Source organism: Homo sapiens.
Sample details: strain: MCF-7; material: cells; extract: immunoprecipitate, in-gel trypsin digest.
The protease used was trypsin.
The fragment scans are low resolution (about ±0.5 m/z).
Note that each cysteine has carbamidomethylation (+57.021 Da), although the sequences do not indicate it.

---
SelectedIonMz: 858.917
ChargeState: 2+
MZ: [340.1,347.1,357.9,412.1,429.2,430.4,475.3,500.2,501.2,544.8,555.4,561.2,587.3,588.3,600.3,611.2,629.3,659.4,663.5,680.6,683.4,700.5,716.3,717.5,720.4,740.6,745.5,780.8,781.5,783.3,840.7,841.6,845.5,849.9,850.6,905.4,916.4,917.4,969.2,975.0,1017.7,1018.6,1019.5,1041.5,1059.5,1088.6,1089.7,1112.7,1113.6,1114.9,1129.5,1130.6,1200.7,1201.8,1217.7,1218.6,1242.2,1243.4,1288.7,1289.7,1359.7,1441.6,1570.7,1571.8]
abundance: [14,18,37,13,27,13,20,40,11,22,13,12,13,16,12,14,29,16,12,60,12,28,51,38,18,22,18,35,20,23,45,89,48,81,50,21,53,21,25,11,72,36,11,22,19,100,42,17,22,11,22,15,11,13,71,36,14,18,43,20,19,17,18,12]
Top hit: [Acetyl]-DAEAAEATAEGALKAEK
Match probability: 0.80
Neutral mass: 1715.819 Da
Interpreted peaks:
* 347.1 = y(3)
* 475.3 = y(4)
* 588.3 = y(5)
* 659.4 = y(6)
* 716.3 = y(7)
* 845.5 = y(8)
* 916.4 = y(9)
* 1017.7 = y(10)
* 1088.6 = y(11)
* 544.8 = y(11)++
* 1217.7 = y(12)
* 1288.7 = y(13)
* 1359.7 = y(14)
* 680.6 = y(14)++
* 780.8 = y(16)++
* 429.2 = b(4)
* 500.2 = b(5)
* 629.3 = b(6)
* 1129.5 = b(12)
* 1441.6 = b(15)
* 1570.7 = b(16)
* 1200.7 = y(12)-NH3
* 340.1 = b(3)-H2O
* 611.2 = b(6)-H2O
* 783.3 = b(8)-H2O
* 849.9 = p-H2O++
* 501.2 = b(5) isotope
* 917.4 = y(9) isotope
* 1018.6 = y(10) isotope
* 1089.7 = y(11) isotope
* 1130.6 = b(12) isotope
* 1218.6 = y(12) isotope
* 1289.7 = y(13) isotope
* 1571.8 = b(16) isotope